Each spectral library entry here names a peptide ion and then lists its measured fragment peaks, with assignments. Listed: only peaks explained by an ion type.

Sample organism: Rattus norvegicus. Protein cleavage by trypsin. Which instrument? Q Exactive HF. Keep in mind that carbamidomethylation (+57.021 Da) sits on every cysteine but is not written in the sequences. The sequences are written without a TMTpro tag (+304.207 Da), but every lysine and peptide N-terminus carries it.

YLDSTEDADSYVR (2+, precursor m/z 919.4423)
136.076 | 5.1 <immonium Y>
158.092 | 2.0 <y1-NH3>
175.119 | 17.2 <y1>
257.161 | 4.6 <y2-NH3>
305.214 | 6.9 <tag ion>
440.282 | 6.5 <a1>
468.277 | 13.5 <b1>
524.282 | 42.9 <y4>
581.362 | 5.8 <b2>
639.307 | 2.0 <y5>
696.388 | 14.3 <b3>
710.346 | 33.2 <y6>
783.420 | 4.1 <b4>
825.374 | 4.0 <y7>
826.376 | 4.0 <y7 isotope>
884.466 | 2.5 <b5>
954.414 | 2.6 <y8>
1013.510 | 3.3 <b6>
1055.462 | 2.0 <y9>
1124.486 | 2.8 <y10-H2O>
1128.538 | 10.4 <b7>
1142.495 | 35.6 <y10>
1199.574 | 2.5 <b8>
1240.500 | 1.8 <y11-NH3>
1257.523 | 8.2 <y11>
1314.602 | 8.9 <b9>
1370.605 | 11.5 <y12>
1383.617 | 2.0 <b10-H2O>
1401.640 | 2.6 <b10>
1837.873 | 100.0 <parent>
Confidence in the match: very high

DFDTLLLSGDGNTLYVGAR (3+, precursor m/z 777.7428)
120.081 | 3.3 <immonium F>
136.076 | 1.8 <immonium Y>
145.061 | 1.6 <SG internal>
158.092 | 2.3 <y1-NH3>
175.119 | 10.4 <y1>
199.180 | 3.4 <LL-CO internal>
201.123 | 3.0 <LS internal>
227.176 | 2.2 <LL internal>
260.088 | 1.6 <SGD internal>
286.151 | 2.3 <y3-NH3>
303.178 | 13.5 <y3>
305.214 | 1.6 <tag ion>
385.220 | 2.0 <y4-NH3>
402.246 | 11.0 <y4>
420.242 | 7.5 <b1>
548.283 | 1.6 <y5-NH3>
565.309 | 17.8 <y5>
567.310 | 6.0 <b2>
678.393 | 13.1 <y6>
682.337 | 31.8 <b3>
755.391 | 6.8 <a4>
761.431 | 1.8 <y7-H2O>
765.374 | 47.7 <b4-H2O>
779.441 | 11.1 <y7>
783.384 | 93.5 <b4>
868.473 | 13.8 <a5>
876.459 | 2.4 <y8-NH3>
878.458 | 24.3 <b5-H2O>
893.484 | 6.8 <y8>
896.468 | 100.0 <b5>
933.481 | 4.0 <y9-NH3>
950.505 | 38.9 <y9>
981.558 | 3.7 <a6>
1009.553 | 45.5 <b6>
1048.509 | 2.5 <y10-NH3>
1065.533 | 14.7 <y10>
1104.543 | 1.9 <y11-H2O>
1105.531 | 4.5 <y11-NH3>
1122.552 | 43.1 <y11>
1122.640 | 5.8 <b7>
1191.568 | 14.1 <y12-H2O>
1209.585 | 64.4 <y12>
1304.656 | 7.4 <y13-H2O>
1322.671 | 26.0 <y13>
1381.717 | 1.9 <b10>
1417.740 | 1.9 <y14-H2O>
1435.757 | 5.0 <y14>
1635.816 | 2.1 <b13-H2O>
Confidence in the match: very high